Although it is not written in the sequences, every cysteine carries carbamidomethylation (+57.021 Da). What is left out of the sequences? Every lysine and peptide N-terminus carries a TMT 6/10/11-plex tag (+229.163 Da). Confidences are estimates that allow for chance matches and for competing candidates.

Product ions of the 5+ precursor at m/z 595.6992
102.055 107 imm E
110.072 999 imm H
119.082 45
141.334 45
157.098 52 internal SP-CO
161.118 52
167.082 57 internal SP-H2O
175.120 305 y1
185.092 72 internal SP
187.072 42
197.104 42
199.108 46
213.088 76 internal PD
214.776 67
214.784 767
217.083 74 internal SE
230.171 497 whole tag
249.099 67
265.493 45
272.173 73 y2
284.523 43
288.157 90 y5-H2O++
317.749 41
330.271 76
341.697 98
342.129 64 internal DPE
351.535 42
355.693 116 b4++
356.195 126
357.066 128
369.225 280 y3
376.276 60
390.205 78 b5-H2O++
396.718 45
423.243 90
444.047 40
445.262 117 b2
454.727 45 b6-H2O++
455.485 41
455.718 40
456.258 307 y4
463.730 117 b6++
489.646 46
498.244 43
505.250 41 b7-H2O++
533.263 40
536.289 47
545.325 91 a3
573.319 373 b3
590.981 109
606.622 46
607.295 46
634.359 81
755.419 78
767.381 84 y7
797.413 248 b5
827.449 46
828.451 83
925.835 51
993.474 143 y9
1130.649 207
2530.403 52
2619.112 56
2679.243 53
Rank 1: SQQHSETQGAEKPDPESSHSPPR
Certainty: almost certain, 99%
Elemental formula: C118[13C]8H198N36[15N]2O45
Calculated monoisotopic mass: 2973.4582 Da
Mass error: +0.5 ppm
Bond coverage: 11 of 22
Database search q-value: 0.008
Species: Homo sapiens
Peptide ends: one end was not made by the enzyme
Stretches of unproven order: S1-Q2, T7-D14, P15-E16, S17-H19

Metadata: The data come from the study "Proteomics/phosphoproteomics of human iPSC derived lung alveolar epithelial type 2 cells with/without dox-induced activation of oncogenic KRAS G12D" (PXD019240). The sample was taken from Homo sapiens. Experimental condition: strain: iPSC line with NKX2-1 GFP and SFTPC tdTomato reporters; material: iPSC-derived alveolar epithelial type 2 cells; genotype: doxycycline-inducible KRAS G12D in AAVS1; extract: whole proteome; tmt mix: doxycycline vs vehicle. Proteins were digested with trypsin. Which instrument? Q Exactive HF-X. The peak lists were processed by MaxQuant, which moves fragments of known charge to their 1+ m/z.